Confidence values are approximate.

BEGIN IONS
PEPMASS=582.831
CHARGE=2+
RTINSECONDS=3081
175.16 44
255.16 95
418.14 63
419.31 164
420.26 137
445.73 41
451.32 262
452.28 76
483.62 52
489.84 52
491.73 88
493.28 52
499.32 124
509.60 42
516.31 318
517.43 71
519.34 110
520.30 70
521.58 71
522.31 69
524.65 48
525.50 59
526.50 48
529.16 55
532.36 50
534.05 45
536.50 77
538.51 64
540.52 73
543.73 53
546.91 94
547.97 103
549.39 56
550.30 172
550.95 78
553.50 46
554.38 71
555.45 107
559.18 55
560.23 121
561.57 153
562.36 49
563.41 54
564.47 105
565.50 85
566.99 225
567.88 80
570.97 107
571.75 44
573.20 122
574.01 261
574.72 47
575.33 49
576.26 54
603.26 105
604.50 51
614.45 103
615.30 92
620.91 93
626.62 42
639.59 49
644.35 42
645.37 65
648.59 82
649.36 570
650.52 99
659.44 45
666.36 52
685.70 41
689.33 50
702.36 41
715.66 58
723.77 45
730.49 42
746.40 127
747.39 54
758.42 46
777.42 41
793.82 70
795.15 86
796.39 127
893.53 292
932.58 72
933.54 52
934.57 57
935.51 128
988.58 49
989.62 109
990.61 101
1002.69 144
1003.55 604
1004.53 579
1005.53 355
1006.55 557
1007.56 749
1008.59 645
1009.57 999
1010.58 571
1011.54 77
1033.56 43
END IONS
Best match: [TMTpro]-NMVPFPR (favoured, 80%)
Neutral mass: 1163.647 Da
Fragment matches:
ion	m/z
y1 +R	175.16
y4 +PFP	516.31
b2 +[TMTpro]-NM	550.30
b3 +V	649.36
b5 +PF	893.53
y2-17	255.16
y4-17	499.32
b2-18	532.36
a2	522.31
b1 or y3	419.31
y6 or b4	746.40
parent-18(2+)	574.01
y4+i	517.43
b3+i	650.52

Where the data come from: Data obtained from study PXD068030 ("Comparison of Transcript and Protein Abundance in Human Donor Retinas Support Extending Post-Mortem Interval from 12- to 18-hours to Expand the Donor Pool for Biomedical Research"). The sample material stems from Homo sapiens. Sample conditions: material: retina (macular punch inferior to fovea); mixed in multiplex: post-mortem interval 12 h and 18 h, 7 donors; fraction: high pH fraction 29% acetonitrile. The proteins had been digested by trypsin. Peptides were fragmented with CID and the spectra were recorded on Orbitrap Eclipse. Expect fragment mass errors of up to 0.5 m/z.